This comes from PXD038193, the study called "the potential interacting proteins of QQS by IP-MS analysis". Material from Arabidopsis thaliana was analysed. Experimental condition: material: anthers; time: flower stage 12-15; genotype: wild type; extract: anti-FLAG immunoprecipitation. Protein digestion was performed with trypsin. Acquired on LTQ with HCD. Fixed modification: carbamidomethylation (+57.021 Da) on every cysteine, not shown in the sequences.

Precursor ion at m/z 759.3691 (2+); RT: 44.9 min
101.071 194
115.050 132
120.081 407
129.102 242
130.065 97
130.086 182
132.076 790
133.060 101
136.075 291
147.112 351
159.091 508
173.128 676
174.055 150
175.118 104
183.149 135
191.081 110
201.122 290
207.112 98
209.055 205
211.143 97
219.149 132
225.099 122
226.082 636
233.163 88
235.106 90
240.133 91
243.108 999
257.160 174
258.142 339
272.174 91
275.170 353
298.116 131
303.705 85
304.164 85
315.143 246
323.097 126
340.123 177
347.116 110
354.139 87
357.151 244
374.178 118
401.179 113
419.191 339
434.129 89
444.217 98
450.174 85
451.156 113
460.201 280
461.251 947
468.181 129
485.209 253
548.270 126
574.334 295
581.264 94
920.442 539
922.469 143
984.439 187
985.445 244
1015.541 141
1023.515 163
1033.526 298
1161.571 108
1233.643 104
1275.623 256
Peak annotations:
immonium Q	101.071
y1-18	129.102
y1-17	130.086
y1	147.112
immonium W	159.091
b2-18	225.099
b2-17	226.082
b2	243.108
y2-18	257.160
y2-17	258.142
y2	275.170
int. WQ	315.143
b3-17	340.123
int. CW	347.116
b3	357.151
int. ICW	460.201
y3	461.251
b4-17	468.181
b4	485.209
y4	574.334
b5-17	581.264
y6	920.442
y7	1033.526
y9	1275.623
Likeliest peptide: NQNQICWIWQK
ID confidence: fair, 65%
Other contenders: NQNQICWLWQK (speculative, 35%)
I/L variants: identical fragment masses.